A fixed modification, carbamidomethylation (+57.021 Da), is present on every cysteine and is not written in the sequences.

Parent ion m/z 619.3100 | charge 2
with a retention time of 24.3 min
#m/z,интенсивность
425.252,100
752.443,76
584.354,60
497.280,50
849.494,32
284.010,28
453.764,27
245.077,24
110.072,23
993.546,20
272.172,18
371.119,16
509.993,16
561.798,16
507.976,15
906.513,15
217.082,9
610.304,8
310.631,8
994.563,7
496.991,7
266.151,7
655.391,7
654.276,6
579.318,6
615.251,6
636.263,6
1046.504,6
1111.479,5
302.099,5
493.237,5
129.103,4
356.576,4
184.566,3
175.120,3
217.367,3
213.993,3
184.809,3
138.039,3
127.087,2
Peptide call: DESGPPAPSKPR 99%
Mods: none
Elemental formula: C52H84N16O19
Bonds covered: 9 of 11
Order taken from the database: P8-K10
Peak labels: 175.120 -> y1 | 217.082 -> a2 | 245.077 -> b2 | 266.151 -> internal-PPA | 272.172 -> y2 | 371.119 -> b4-H2O | 425.252 -> y8 2+ | 453.764 -> y9 2+ | 497.280 -> y10 2+ | 561.798 -> y11 2+ | 584.354 -> y5 | 610.304 -> parent-H2O 2+ | 636.263 -> b7-H2O | 654.276 -> b7 | 655.391 -> y6 | 752.443 -> y7 | 849.494 -> y8 | 906.513 -> y9 | 993.546 -> y10

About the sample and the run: Taxon: Homo sapiens. Peptides were fragmented with HCD.